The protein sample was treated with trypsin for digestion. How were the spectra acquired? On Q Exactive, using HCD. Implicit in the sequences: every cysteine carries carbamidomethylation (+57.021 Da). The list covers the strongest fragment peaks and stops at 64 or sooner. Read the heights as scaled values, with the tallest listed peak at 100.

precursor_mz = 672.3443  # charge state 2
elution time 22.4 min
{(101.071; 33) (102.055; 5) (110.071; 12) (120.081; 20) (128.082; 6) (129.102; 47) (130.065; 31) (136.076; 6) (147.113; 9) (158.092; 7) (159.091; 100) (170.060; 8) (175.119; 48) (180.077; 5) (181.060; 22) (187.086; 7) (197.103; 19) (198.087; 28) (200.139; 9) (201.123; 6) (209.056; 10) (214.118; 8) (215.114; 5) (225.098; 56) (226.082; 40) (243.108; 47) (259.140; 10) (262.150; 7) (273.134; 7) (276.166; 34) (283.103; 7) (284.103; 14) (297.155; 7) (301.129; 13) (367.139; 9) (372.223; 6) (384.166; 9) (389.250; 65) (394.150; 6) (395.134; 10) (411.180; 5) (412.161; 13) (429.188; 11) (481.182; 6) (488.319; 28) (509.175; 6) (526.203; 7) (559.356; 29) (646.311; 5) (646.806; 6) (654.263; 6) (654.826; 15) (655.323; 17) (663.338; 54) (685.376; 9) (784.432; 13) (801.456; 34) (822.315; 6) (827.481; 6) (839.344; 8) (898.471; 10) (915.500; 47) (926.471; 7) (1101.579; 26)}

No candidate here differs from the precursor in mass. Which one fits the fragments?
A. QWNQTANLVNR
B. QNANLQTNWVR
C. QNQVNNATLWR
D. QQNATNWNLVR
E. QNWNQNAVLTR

(E)
Matched b and y ion counts: 3 for A, 3 for B, 3 for C, 1 for D and 10 for E.

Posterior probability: 0.99
Ions assigned: 175.119 -> y1 +R, 276.166 -> y2 +T, 389.250 -> y3 +L, 488.319 -> y4 +V, 559.356 -> y5 +A, 801.456 -> y7 +QN, 915.500 -> y8 +N, 1101.579 -> y9 +W, 243.108 -> b2 +QN, 429.188 -> b3 +W, 158.092 -> y1-NH3, 259.140 -> y2-NH3, 372.223 -> y3-NH3, 784.432 -> y7-NH3, 898.471 -> y8-NH3, 225.098 -> b2-H2O, 226.082 -> b2-NH3, 411.180 -> b3-H2O, 412.161 -> b3-NH3, 526.203 -> b4-NH3, 654.263 -> b5-NH3, 839.344 -> b7-NH3, 101.071 -> a1, 215.114 -> a2, 663.338 -> p-H2O^2, 273.134 -> internal NW-CO, 301.129 -> internal NW, 159.091 -> imm. W